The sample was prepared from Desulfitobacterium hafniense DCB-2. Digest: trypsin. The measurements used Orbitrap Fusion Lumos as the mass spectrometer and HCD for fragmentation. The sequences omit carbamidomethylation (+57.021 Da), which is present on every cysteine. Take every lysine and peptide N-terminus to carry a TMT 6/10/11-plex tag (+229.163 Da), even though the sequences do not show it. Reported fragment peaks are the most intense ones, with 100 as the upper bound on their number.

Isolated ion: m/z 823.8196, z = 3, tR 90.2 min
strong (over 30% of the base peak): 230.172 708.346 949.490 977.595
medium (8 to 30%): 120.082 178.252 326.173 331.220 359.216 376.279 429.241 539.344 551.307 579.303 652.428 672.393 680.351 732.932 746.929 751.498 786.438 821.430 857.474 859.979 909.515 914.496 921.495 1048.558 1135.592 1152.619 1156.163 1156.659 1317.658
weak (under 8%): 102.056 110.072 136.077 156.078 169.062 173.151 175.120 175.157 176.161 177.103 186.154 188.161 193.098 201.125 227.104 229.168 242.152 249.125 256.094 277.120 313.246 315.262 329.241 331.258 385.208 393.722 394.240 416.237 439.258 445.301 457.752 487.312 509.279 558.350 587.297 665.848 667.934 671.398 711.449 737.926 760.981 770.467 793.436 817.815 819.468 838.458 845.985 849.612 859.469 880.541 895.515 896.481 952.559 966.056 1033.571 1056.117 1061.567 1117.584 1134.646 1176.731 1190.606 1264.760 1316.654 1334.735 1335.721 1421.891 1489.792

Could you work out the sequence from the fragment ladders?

Precursor m/z = 823.8196, charge = 3+, neutral mass = 2468.437 Da.

From the C-terminus, the y series, with water plus one proton (19.018) as its origin:
y1 376.279: +357.261 = K(+229.16)
y2 539.344: +163.065 = Y
y3 652.428: +113.084 = L/I
y4 751.498: +99.070 = V
y5 880.541: +129.043 = E
y6 977.595: +97.054 = P
y8 1421.891: +444.296 = tentatively K(+229.16) + S, order unknown
What remains between the final y ion and the whole peptide (MH+)? 1047.55 = a gap, left open

Stepping through the b ions from the N-terminus, beginning from a proton (1.007):
b1 359.216: +358.209 = E with the terminal +229.16
b2 416.237: +57.021 = G
b3 579.303: +163.066 = Y
b4 708.346: +129.043 = E
b5 821.430: +113.084 = L/I
b6 949.490: +128.060 = Q
b7 1048.558: +99.068 = V
b8 1135.592: +87.034 = S

Joining the ladders at b 1135.592 and y 977.595: 357.26 = K(+229.16)

The matched sequence, EGYELQVSKPEVIYK, has a theoretical mass of 2468.414 Da. These steps cannot tell L from I.

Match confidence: 99%
Fragment annotation: 102.056 is Imm-E, 136.077 is Imm-Y, 227.104 is PE internal, 230.172 is tag ion, 242.152 is LQ internal, 326.173 is PEV internal, 331.220 is a1, 359.216 is b1, 376.279 is y1, 416.237 is b2, 439.258 is PEVI internal, 445.301 is SK internal, 539.344 is y2, 551.307 is a3, 579.303 is b3, 652.428 is y3, 667.934 is y7++, 671.398 is SKPE internal, 680.351 is a4, 708.346 is b4, 711.449 is y8++, 737.926 is b9-H2O++, 746.929 is b9++, 751.498 is y4, 760.981 is y9++, 793.436 is a5, 817.815 is parent-H2O+++, 821.430 is b5, 859.979 is b11++, 880.541 is y5, 909.515 is b12++, 921.495 is a6, 949.490 is b6, 966.056 is b13++, 977.595 is y6, 1048.558 is b7, 1056.117 is y14++, 1117.584 is b8-H2O, 1135.592 is b8, 1421.891 is y8